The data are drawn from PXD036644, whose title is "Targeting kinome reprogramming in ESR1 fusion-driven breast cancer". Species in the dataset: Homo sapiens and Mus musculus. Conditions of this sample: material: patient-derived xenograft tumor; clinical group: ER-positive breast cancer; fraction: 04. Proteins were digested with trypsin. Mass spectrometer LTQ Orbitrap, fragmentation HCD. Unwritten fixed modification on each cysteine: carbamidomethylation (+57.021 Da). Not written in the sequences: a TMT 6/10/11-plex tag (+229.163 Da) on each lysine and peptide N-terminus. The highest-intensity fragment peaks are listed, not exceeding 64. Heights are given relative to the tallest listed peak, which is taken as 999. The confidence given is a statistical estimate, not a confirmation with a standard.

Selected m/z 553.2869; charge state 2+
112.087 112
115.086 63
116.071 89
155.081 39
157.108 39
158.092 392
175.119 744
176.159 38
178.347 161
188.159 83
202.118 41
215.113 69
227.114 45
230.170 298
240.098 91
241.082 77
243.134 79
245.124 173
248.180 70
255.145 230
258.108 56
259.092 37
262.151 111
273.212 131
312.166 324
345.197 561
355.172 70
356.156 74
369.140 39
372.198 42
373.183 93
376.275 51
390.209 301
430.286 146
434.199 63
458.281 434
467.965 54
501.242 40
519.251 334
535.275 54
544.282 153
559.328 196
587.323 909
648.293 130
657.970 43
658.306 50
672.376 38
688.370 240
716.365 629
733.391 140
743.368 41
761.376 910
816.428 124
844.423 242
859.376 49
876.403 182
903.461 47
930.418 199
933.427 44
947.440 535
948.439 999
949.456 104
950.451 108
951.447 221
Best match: DLEEQSR
Confidence: firm
PTMs: only the fixed ones; Molecular formula: C42[13C]4H77N12[15N]O18; Share of listed intensity explained: 63%; Backbone bonds with an ion: 6 of 6; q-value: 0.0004; Observed mass: 1104.559 Da; Residues whose order the peaks leave open: none
Assigned peaks: 112.087 [imm(R-NH3)] | 157.108 [y1-H2O] | 158.092 [y1-NH3] | 175.119 [y1] | 230.170 [whole tag] | 240.098 [internal EQ-H2O] | 241.082 [internal EE-H2O] | 243.134 [internal LE] | 245.124 [y2-NH3] | 258.108 [internal EQ] | 259.092 [internal EE] | 262.151 [y2] | 345.197 [b1] | 372.198 [y3-H2O] | 373.183 [y3-NH3] | 390.209 [y3] | 430.286 [a2] | 458.281 [b2] | 501.242 [y4-H2O] | 519.251 [y4] | 544.282 [p-H2O++] | 559.328 [a3] | 587.323 [b3] | 648.293 [y5] | 688.370 [a4] | 716.365 [b4] | 743.368 [y6-H2O] | 761.376 [y6] | 816.428 [a5] | 844.423 [b5]